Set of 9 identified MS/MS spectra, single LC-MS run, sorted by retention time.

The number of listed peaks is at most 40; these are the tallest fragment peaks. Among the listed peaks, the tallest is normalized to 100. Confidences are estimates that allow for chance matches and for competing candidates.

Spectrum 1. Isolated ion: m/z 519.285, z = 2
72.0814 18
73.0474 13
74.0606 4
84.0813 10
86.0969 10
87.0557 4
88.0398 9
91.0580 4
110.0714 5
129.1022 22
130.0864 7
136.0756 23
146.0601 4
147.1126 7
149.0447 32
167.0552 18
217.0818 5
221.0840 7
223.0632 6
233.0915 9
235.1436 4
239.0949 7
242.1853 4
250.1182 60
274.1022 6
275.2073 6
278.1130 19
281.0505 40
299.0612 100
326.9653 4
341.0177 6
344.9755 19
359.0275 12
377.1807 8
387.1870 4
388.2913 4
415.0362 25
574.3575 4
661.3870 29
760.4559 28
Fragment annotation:
72.0814 → V immonium
84.0813 → K-NH3 immonium
86.0969 → L/I immonium
87.0557 → a1+
129.1022 → y1-H2O+
130.0864 → y1-NH3+
136.0756 → Y immonium
147.1126 → y1+
250.1182 → a2+
274.1022 → internal SGE
275.2073 → y2+
278.1130 → b2+
377.1807 → b3+
387.1870 → internal SGEL
388.2913 → y3+
574.3575 → y5+
661.3870 → y6+
760.4559 → y7+
Match: NYVSGELKK - 0.99
Precursor neutral mass: 1036.555 Da; Residues the ladder does not order: N1-Y2, G5-E6

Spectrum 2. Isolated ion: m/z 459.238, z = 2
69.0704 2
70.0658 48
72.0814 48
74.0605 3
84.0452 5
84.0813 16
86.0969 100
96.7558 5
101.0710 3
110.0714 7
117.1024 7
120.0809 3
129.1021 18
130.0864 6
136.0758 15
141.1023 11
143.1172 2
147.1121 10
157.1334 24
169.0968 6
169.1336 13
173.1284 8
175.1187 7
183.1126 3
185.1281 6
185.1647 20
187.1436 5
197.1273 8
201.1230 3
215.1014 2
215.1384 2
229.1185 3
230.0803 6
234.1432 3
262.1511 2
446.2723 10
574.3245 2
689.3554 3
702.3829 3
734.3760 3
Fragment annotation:
84.0452 → Q-NH3 immonium
86.0969 → L/I immonium
101.0710 → Q immonium
175.1187 → y1+
201.1230 → a2+
229.1185 → b2+
262.1511 → y2+
446.2723 → y4+
574.3245 → y5+
689.3554 → y6+
Match: LDDQALSR - 0.99
Precursor neutral mass: 916.461 Da; Residues the ladder does not order: L1-D2, A5-L6

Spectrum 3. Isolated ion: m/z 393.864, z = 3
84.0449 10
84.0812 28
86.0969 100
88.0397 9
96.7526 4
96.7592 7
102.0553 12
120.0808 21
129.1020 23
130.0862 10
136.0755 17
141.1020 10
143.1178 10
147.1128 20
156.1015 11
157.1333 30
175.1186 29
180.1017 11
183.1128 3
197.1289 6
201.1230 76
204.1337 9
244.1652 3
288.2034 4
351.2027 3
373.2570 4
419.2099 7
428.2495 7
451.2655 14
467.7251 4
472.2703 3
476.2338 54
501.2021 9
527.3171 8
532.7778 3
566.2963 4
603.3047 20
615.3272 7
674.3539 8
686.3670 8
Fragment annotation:
86.0969 → L/I immonium
88.0397 → a1+
136.0755 → Y immonium
175.1186 → y1+
201.1230 → a2+
288.2034 → y2+
419.2099 → y6++
451.2655 → y3+
467.7251 → y7-NH3++
476.2338 → y7++
501.2021 → internal NRDD
532.7778 → y8++
566.2963 → y4+
Match: DINRDDYLR - 0.99
Precursor neutral mass: 1178.570 Da; Residues the ladder does not order: R4-D5

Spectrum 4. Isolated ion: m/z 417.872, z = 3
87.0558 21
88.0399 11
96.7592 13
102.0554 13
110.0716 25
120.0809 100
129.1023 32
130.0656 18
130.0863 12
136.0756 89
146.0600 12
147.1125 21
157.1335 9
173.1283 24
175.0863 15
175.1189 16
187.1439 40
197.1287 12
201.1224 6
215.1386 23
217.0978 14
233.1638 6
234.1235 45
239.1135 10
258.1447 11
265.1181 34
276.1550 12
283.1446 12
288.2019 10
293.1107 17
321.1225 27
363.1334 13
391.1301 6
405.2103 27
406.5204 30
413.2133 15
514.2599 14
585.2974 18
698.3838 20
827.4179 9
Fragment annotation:
87.0558 → a1+
102.0554 → E immonium
110.0716 → H immonium
120.0809 → F immonium
129.1023 → y1-H2O+
130.0656 → y2-NH3++
130.0863 → y1-NH3+
136.0756 → Y immonium
147.1125 → y1+
234.1235 → a2+
239.1135 → internal TH
258.1447 → y2-H2O+
265.1181 → internal YE-CO
276.1550 → y2+
293.1107 → internal YE
405.2103 → y7-H2O++
413.2133 → y3+
514.2599 → y4+
585.2974 → y5+
698.3838 → y6+
827.4179 → y7+
Match: NFYELATHEK - 0.99
Precursor neutral mass: 1250.594 Da; Residues the ladder does not order: N1-Y3

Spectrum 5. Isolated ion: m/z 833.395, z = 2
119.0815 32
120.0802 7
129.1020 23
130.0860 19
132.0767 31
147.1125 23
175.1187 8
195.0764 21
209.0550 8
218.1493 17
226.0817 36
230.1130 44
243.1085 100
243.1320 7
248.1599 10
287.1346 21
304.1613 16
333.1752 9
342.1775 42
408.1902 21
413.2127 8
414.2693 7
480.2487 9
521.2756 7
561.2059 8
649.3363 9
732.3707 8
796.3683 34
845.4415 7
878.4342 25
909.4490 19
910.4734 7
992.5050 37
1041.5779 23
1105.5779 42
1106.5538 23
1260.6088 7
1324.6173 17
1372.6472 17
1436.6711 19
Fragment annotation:
129.1020 → y1-H2O+
130.0860 → y1-NH3+
147.1125 → y1+
230.1130 → b2+
248.1599 → y2+
287.1346 → b3+
408.1902 → y3+
521.2756 → y4+
561.2059 → b5+
649.3363 → y5+
732.3707 → y6-CH4SO+
796.3683 → y6+
909.4490 → y7+
1041.5779 → y9-CH4SO+
1105.5779 → y9+
1436.6711 → y12+
Match: TQGC[Carbamidomethyl]NPVIM[Oxidation]QLC[Carbamidomethyl]TK - 0.99
Precursor neutral mass: 1664.775 Da; Residues the ladder does not order: T1-Q2, C4-N5, P6-V7

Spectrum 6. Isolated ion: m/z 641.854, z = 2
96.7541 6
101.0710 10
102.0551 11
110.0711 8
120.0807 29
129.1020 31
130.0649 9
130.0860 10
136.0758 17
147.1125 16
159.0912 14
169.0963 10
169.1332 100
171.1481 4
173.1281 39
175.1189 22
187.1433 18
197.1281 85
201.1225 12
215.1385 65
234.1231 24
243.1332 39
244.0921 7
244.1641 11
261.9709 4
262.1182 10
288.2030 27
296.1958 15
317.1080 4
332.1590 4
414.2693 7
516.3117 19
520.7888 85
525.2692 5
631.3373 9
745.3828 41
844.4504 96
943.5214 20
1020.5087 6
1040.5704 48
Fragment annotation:
102.0551 → E immonium
169.1332 → internal PV-CO
175.1189 → y1+
197.1281 → internal PV
215.1385 → a2+
243.1332 → b2+
288.2030 → y2+
296.1958 → internal PVV
516.3117 → y4+
520.7888 → y9++
525.2692 → internal PVVND
631.3373 → y5+
745.3828 → y6+
844.4504 → y7+
943.5214 → y8+
1040.5704 → y9+
Match: IEPVVNDVEIR - 0.99
Precursor neutral mass: 1281.693 Da; Residues the ladder does not order: I1-E2, V8-E9

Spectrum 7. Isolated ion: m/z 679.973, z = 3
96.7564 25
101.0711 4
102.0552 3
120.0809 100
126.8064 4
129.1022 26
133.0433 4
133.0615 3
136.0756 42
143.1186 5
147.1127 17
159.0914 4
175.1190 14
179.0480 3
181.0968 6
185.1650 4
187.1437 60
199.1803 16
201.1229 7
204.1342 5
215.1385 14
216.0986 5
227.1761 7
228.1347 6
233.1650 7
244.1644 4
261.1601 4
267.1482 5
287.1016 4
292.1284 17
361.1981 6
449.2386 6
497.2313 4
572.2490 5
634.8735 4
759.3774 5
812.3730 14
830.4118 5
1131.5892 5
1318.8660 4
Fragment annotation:
102.0552 → E immonium
120.0809 → F immonium
129.1022 → y1-H2O+
147.1127 → y1+
187.1437 → a2+
204.1342 → y2+
215.1385 → b2+
216.0986 → internal NT
228.1347 → internal IGG
244.1644 → a3+
449.2386 → y5+
497.2313 → b6-H2O+
812.3730 → y8+
Match: TIGGGEDSFNTFFSETGSGK - 0.90
Precursor neutral mass: 2036.897 Da; Residues the ladder does not order: T1-I2, G3-F12, F13-E15, T16-S18

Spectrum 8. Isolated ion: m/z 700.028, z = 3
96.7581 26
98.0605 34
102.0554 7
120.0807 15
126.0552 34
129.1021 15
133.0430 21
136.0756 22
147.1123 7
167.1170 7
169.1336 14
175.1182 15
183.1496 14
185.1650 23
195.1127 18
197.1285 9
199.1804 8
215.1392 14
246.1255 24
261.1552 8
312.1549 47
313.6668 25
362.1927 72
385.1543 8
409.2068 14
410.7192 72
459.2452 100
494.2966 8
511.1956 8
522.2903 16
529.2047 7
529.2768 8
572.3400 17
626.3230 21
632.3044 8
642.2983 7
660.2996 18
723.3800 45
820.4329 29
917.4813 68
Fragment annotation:
102.0554 → a1+
133.0430 → C(cam) immonium
167.1170 → internal PP-CO
169.1336 → internal PV-CO
175.1182 → y1+
195.1127 → internal PP
197.1285 → internal PV
215.1392 → a2+
312.1549 → internal PVD
313.6668 → y5++
362.1927 → y6++
385.1543 → b3-H2O+
409.2068 → internal PVDP
410.7192 → y7++
459.2452 → y8++
522.2903 → internal PVDPL
529.2047 → b5-H2O+
529.2768 → y4+
626.3230 → y5+
632.3044 → a6+
642.2983 → b6-H2O+
660.2996 → b6+
723.3800 → y6+
820.4329 → y7+
917.4813 → y8+
Match: EIC[Carbamidomethyl]SGLPVDPLPPPPPQER - 0.90
Precursor neutral mass: 2097.062 Da; Residues the ladder does not order: E1-L6, P7-L11, P16-E18

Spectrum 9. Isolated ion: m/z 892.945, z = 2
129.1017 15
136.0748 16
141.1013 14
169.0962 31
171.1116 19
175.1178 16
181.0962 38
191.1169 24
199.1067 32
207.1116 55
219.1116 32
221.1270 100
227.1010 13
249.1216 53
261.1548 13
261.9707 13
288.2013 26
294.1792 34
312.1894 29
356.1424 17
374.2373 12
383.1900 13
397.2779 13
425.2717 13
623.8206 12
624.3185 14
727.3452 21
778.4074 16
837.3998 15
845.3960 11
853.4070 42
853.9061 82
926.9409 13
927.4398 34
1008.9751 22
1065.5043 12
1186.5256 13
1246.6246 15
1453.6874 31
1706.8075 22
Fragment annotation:
175.1178 → y1+
191.1169 → a2+
219.1116 → b2+
288.2013 → y2+
727.3452 → y13++
837.3998 → y7+
1186.5256 → y10+
1453.6874 → y13+
Match: AFIPAVDSFGFETDLR - 0.90
Precursor neutral mass: 1783.875 Da; Residues the ladder does not order: A1-F2, P4-V6, D7-F9, G10-D14

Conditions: The sample material stems from Trichoplax sp. H2. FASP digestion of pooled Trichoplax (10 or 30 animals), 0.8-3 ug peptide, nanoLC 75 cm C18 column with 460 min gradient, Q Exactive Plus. Sample conditions: material: whole animals. Digestion protease: trypsin. Fragmented by HCD.